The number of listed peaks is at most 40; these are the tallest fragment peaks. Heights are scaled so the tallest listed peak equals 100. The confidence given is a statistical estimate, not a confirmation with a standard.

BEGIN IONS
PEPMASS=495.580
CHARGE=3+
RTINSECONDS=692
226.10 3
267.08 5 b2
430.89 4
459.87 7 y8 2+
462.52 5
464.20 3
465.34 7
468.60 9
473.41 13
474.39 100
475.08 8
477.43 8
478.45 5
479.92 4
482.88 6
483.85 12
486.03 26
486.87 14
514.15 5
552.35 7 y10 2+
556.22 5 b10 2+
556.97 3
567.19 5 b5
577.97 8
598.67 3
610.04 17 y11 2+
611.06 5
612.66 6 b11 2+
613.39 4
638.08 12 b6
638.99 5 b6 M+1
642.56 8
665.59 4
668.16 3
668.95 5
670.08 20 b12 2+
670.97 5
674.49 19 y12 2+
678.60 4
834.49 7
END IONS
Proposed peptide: HEDNAAIRGM[+15.9949]INK
Match confidence: very high
Other contenders: none in contention
PTMs: oxidation on M10 | Formula: C60H101N21O21S | Monoisotopic mass: 1483.7202 Da | Share of listed intensity explained: 27% | Backbone bonds with an ion: 8 of 12 | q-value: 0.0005 | Species: Bacillus subtilis | Residues the ladder does not order: N4-A5, I7-M10

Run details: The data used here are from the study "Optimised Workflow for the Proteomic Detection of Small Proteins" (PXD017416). The sample derives from Bacillus subtilis subsp. subtilis str. 168. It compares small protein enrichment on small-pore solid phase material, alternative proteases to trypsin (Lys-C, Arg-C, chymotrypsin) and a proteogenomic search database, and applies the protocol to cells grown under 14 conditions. Sample details: strain: 168 trp+; material: cells (intracellular proteins); extract: Lys-C digest; method: LTQ Orbitrap Elite, CID. The protein sample was treated with trypsin for digestion. The data were collected using CID fragmentation. Fragment m/z values are accurate only to about 0.5.